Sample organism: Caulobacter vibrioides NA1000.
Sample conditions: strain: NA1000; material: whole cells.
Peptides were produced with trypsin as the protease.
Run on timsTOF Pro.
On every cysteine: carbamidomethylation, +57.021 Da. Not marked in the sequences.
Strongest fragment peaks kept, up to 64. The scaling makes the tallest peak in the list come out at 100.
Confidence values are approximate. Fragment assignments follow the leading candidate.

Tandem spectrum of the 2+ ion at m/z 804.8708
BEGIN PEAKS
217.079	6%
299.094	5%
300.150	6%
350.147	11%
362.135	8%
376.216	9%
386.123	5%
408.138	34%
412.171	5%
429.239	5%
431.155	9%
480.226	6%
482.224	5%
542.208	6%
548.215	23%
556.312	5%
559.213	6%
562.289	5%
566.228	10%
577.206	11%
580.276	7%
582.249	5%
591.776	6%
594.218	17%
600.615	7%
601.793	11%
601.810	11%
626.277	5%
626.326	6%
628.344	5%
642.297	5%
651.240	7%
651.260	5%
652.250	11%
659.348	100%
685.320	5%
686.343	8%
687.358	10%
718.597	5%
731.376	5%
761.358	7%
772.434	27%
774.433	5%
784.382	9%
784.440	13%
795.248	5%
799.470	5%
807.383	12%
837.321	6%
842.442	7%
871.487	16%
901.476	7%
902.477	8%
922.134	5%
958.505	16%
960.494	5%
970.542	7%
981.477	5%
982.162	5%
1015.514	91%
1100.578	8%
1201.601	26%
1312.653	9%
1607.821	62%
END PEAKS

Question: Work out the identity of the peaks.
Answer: 376.216 y4, 562.289 y5, 659.348 y6, 772.434 y7, 901.476 y8, 958.505 y9, 1015.514 y10, 1201.601 y11, 408.138 b3, 594.218 b4, 651.240 b5, 217.079 a2, 350.147 int YW, 902.477 y8 iso1

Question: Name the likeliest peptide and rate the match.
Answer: EDYWGGEIPWASAK
How sure: 0.99

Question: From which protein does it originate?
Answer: Type I restriction-modification system specificity subunit (CCNA_00657, A0A0H3C7H7), residues 46 to 59.

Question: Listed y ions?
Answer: y4, y5, y6, y7, y8, y9, y10 and y11.